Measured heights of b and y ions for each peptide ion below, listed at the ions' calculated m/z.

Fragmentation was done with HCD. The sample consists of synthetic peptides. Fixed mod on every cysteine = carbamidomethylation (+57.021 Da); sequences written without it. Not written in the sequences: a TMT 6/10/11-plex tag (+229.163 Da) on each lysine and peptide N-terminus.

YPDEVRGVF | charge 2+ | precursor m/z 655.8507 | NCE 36
166.086	12	y1
265.155	2	y2
393.234	74	b1
459.738	1	y8(2+)
478.277	8	y4
490.286	3	b2
495.266	20	b6(2+)
523.777	9	b7(2+)
573.311	3	b8(2+)
577.346	61	y5
605.313	68	b3
706.388	75	y6
734.356	72	b4
821.415	11	y7
833.424	23	b5
918.468	100	y8

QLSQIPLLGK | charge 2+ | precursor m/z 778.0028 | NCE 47
358.229	100	b1
376.276	20	y1
433.297	36	y2
471.313	37	b2
546.381	22	y3
558.345	43	b3
599.392	3	y9(2+)
659.465	6	y4
686.403	43	b4
756.518	29	y5
799.488	9	b5
869.602	2	y6

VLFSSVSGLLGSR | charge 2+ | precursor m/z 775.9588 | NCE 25
175.119	11	y1
319.172	7	y3
329.239	100	b1
432.257	5	y4
442.323	53	b2
589.391	26	b3
602.362	7	y6
676.423	9	b4
689.394	16	y7
763.455	6	b5
788.462	7	y8
862.524	9	b6
875.495	13	y9
949.556	9	b7
962.527	24	y10
1006.577	5	b8
1109.595	34	y11
1119.661	8	b9
1222.679	44	y12
1232.745	8	b10

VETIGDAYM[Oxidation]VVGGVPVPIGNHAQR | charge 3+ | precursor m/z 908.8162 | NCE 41
175.119	17	y1
329.239	12	b1
341.673	3	y6(2+)
374.215	8	y3
398.215	4	y7(2+)
446.741	14	y8(2+)
511.274	9	y4
559.329	26	b3
625.316	4	y5
672.413	22	b4
682.338	20	y6
729.434	8	b5
795.422	7	y7
844.461	68	b6
892.475	34	y8
915.498	100	b7
1078.562	24	b8
1088.596	50	y10
1225.597	4	b9
1301.707	9	y13
1400.776	4	y14

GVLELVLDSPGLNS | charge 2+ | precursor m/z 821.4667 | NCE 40
106.050	1	y1
220.093	11	y2
287.192	12	b1
333.177	2	y3
386.260	34	b2
390.198	1	y4
487.251	17	y5
499.344	26	b3
574.283	2	y6
628.387	100	b4
741.471	80	b5
840.539	42	b6
953.623	8	b7
1068.650	17	b8
1155.682	3	b9

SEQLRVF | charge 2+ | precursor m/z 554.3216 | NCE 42
166.086	15	y1
265.155	8	y2
317.202	13	b1
421.256	8	y3
422.248	54	b5(2+)
446.245	51	b2
534.340	7	y4
574.303	100	b3
662.398	15	y5
687.387	33	b4
791.441	6	y6

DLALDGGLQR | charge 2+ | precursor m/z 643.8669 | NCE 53
175.119	51	y1
303.178	7	y2
345.197	100	b1
416.262	2	y3
458.281	44	b2
473.283	2	y4
529.318	50	b3
530.305	39	y5
642.402	9	b4
645.331	1	y6
757.429	11	b5
814.451	7	b6
871.472	3	b7
942.537	1	y9

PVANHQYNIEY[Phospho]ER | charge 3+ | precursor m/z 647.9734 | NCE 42
175.119	44	y1
304.162	4	y2
374.719	34	b5(2+)
426.291	24	b2
438.748	17	b6(2+)
497.328	39	b3
520.280	1	b7(2+)
547.191	15	y3
577.301	3	b8(2+)
611.371	100	b4
676.234	12	y4
748.430	15	b5
789.318	12	y5
903.361	15	y6
1066.424	16	y7

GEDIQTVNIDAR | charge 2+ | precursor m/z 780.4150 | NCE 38
175.119	17	y1
246.156	100	y2
287.192	3	b1
361.183	3	y3
416.234	7	b2
474.267	1	y4
531.261	43	b3
588.310	3	y5
644.345	12	b4
687.378	2	y6
772.404	16	b5
788.426	3	y7
873.452	10	b6
916.485	3	y8
972.520	4	b7
1029.569	11	y9
1086.563	5	b8
1144.596	2	y10
1314.674	5	b10

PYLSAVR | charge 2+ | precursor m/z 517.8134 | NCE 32
175.119	100	y1
274.187	4	y2
345.224	3	y3
432.257	8	y4
490.286	14	b2
545.341	9	y5
603.370	14	b3
690.402	20	b4
708.404	8	y6
761.440	50	b5
860.508	26	b6

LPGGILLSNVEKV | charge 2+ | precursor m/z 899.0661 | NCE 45
343.254	100	b1
440.307	4	b2
475.344	38	y2
497.328	7	b3
554.350	24	b4
604.387	24	y3
667.434	22	b5
703.455	8	y4
780.518	14	b6
817.498	7	y5
893.602	3	b7
904.530	12	y6
1017.614	5	y7
1094.677	3	b9
1130.698	3	y8
1454.878	2	y12

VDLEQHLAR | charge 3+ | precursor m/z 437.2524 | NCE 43
175.119	31	y1
246.156	19	y2
248.653	7	y4(2+)
329.239	14	b1
359.240	27	y3
444.266	100	b2
496.299	13	y4
557.350	17	b3
624.358	3	y5
686.392	11	b4
753.400	1	y6
814.451	2	b5

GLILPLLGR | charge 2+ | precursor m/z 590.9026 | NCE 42
175.119	47	y1
232.140	12	y2
287.192	27	b1
345.224	8	y3
400.276	51	b2
458.309	3	y4
513.360	80	b3
555.361	31	y5
626.444	100	b4
668.445	15	y6
723.497	6	b5
781.529	12	y7
836.581	20	b6
894.614	6	y8
949.665	2	b7

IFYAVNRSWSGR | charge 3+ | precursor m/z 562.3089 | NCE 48
175.119	54	y1
232.140	12	y2
319.172	21	y3
343.254	82	b1
374.696	3	y6(2+)
431.718	2	y7(2+)
481.252	5	y8(2+)
490.323	100	b2
505.252	19	y4
516.770	2	y9(2+)
547.321	4	b7(2+)
590.837	2	b8(2+)
592.284	30	y5
598.302	4	y10(2+)
653.386	53	b3
671.836	5	y11(2+)
724.423	31	b4
823.492	6	b5
961.496	2	y8